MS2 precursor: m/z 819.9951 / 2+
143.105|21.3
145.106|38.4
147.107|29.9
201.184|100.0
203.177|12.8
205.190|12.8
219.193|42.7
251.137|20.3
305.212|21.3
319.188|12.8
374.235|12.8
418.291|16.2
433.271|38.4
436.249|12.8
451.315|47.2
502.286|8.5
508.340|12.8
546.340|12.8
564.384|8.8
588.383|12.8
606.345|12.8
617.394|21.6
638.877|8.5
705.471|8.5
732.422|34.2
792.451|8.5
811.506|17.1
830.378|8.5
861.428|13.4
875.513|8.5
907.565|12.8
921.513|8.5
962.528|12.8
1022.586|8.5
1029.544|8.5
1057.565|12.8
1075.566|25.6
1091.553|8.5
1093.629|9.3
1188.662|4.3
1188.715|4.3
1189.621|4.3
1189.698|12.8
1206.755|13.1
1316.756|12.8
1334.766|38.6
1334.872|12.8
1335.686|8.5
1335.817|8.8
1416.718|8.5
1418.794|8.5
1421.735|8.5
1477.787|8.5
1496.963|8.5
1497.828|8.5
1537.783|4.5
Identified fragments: 451.315 = y1, 907.565 = y5, 1022.586 = y6, 1093.629 = y7, 433.271 = b1, 617.394 = b3, 732.422 = b4, 962.528 = b6, 1075.566 = b7, 1188.662 = b8, 1188.715 = y8-H2O, 1189.698 = y8-NH3, 1057.565 = b7-H2O, 305.212 = tag ion
Proposed sequence: [iTRAQ8plex]-QLADETLLK[iTRAQ8plex] (0.99)
PTMs: an iTRAQ 8-plex tag on the N-terminus and an iTRAQ 8-plex tag on K9 | Chemical formula: C59[13C]14H127N17[15N]2O22 | Precursor error: -3.5 ppm | Matched intensity: 29% | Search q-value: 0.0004 | Protein match: Lamin-B1 (LMNB1, P20700) | Observed mass: 1637.976 Da | Order taken from the database: E5-T6

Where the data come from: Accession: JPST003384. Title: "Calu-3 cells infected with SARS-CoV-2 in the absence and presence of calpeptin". In terms of species, the sample is from Homo sapiens. Conditions of this sample: strain: Calu-3; material: cells. Digestion protease: trypsin. The mass spectrometer used for acquisition was TripleTOF 5600.